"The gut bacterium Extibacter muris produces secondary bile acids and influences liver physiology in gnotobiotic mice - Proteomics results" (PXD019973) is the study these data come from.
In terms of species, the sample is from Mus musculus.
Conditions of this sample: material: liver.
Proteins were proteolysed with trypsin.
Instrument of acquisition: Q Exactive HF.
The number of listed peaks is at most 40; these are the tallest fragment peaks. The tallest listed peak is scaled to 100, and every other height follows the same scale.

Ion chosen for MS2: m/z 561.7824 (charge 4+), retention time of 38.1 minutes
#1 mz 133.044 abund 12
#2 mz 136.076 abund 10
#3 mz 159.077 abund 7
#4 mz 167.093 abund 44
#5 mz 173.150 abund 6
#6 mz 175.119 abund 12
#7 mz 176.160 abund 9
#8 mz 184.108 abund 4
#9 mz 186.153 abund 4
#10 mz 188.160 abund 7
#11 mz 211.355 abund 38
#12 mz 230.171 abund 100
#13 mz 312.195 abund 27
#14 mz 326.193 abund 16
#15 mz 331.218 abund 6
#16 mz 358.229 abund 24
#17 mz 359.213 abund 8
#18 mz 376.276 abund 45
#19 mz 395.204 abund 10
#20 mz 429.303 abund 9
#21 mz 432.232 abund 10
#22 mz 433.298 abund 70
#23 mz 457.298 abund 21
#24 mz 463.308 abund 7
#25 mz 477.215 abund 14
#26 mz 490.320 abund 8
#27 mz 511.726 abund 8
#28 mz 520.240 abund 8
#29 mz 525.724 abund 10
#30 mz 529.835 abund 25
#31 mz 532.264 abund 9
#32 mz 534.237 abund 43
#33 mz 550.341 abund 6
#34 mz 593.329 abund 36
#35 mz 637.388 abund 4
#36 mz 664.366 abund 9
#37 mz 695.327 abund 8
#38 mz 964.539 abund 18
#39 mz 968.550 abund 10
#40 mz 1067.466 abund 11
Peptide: TGVHHYSGNNIELGTAC(cam)GK(tmt)
Confidence in the match: 0.99
Modified residues: carbamidomethylation on C17 and a TMT 6/10/11-plex tag on K19
Molecular formula: C92[13C]4H151N28[15N]O31S
Calculated mass: 2243.0956 Da
Mass error: +2.2 ppm
Bonds covered: 10 of 18
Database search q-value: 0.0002
Protein match: Large ribosomal subunit protein eL30 (Rpl30, P62889)
Position in protein: 69-87
Protein's organism: Mus musculus
Observed mass: 2243.100 Da
Stretches of unproven order: T1-G2, V3-H4, S7-N9, I11-T15
Assigned peaks:
m/z 133.044: imm. C(cam)
m/z 136.076: imm. Y
m/z 159.077: b2
m/z 230.171: tag ion
m/z 376.276: y1
m/z 395.204: b4
m/z 433.298: y2
m/z 477.215: b9++
m/z 525.724: b10-NH3++
m/z 532.264: b5
m/z 534.237: b10++
m/z 593.329: y3
m/z 664.366: y4
m/z 695.327: b6
m/z 1067.466: b10